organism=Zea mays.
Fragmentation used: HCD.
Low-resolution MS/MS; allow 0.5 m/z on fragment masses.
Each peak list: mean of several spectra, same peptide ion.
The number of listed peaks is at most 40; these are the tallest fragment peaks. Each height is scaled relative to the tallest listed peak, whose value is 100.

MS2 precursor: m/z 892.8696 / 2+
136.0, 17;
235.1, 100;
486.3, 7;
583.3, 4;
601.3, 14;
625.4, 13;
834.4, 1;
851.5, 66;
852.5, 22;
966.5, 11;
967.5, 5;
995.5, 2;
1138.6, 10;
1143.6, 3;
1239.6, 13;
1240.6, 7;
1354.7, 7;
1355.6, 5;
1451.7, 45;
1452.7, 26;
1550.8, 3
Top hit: SM[Oxidation]VPDTGDDPEWEYK
Reliability: very strong, 99%
Other candidates: n/a
Mods: oxidation on M2
Formula: C77H109N17O30S
Monoisotopic mass: 1783.7247 Da
Assigned peaks:
| m/z | ion |
|---|---|
| 235.1 | b2 |
| 625.4 | y4 |
| 834.4 | y6-NH3 |
| 851.5 | y6 |
| 852.5 | y6 13C |
| 966.5 | y7 |
| 967.5 | y7 13C |
| 1138.6 | y9 |
| 1143.6 | b11-NH3 |
| 1239.6 | y10 |
| 1240.6 | y10 13C |
| 1354.7 | y11 |
| 1355.6 | y11 13C |
| 1451.7 | y12 |
| 1452.7 | y12 13C |
| 1550.8 | y13 |